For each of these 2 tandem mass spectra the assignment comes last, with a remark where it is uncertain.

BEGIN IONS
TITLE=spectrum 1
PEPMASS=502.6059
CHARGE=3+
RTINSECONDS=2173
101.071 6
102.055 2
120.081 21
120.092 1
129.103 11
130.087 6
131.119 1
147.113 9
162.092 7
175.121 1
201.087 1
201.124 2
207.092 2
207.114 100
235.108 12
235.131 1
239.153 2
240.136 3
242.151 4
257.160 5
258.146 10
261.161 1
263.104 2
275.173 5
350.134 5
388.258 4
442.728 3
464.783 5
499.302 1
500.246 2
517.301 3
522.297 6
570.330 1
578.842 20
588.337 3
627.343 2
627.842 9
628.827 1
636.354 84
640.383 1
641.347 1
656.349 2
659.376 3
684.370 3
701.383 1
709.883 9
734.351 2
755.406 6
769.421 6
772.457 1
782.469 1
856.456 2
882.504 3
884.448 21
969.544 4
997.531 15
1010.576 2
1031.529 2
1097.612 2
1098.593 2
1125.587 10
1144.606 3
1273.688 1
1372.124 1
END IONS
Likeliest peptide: no peptide assigned
Measured neutral mass: 1504.796 Da

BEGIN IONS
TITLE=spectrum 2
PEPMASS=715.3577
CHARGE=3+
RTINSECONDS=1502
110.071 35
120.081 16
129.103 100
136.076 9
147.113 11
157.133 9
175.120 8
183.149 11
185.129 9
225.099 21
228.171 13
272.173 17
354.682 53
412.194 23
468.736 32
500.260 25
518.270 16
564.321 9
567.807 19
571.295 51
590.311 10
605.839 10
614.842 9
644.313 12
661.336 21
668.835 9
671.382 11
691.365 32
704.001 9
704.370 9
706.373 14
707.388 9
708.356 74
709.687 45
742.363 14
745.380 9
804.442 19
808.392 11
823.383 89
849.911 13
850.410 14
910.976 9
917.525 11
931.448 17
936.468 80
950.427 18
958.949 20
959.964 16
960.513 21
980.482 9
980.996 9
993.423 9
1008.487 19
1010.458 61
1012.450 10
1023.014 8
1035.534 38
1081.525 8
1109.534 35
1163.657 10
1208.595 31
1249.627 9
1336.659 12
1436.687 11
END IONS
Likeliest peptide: KVW[Dioxidation]SQFSDVVIDHANNPR
ID confidence: strong, 90%
Calculated monoisotopic mass: 2143.0447 Da; Precursor mass error: +3.1 ppm; Share of listed intensity explained: 69%; From protein: Nitrogen fixation protein NifU (SAMN02745219_02249, A0A1M6I8N6); Protein positions: 15-32; Measured neutral mass: 2143.051 Da; Order taken from the database: S4-Q5
Fragment assignments: y7 = 823.383 | y8 = 936.468 | y6 = 708.356 | b8 = 1010.458 | y6 2+ = 354.682 | y5 = 571.295 | prec-NH3 3+ = 709.687 | y9 = 1035.534 | b9 = 1109.534 | imm H = 110.071 | y8 2+ = 468.736 | b10 = 1208.595 | y4 = 500.260 | y7 2+ = 412.194 | b5 = 661.336 | y16 2+ = 958.949 | y10 2+ = 567.807 | y17 2+ = 1008.487 | y16-NH3 2+ = 950.427 | y2 = 272.173 | imm F = 120.081 | y9 2+ = 518.270 | y15 2+ isotope = 850.410 | y13 2+ = 742.363 | b2 = 228.171 | y15 2+ = 849.911 | y12 = 1336.659 | b5-NH3 = 644.313 | b12 = 1436.687 | b6 = 808.392 | y12 2+ = 668.835 | y11 = 1249.627 | b8-NH3 = 993.423 | y1 = 175.120 | a9 = 1081.525

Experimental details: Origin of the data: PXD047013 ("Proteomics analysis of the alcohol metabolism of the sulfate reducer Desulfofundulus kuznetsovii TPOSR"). The sample originates from Desulfofundulus sp. TPOSR. The digest was prepared with trypsin. Tandem mass spectra were obtained on Orbitrap Exploris 480 by means of HCD fragmentation.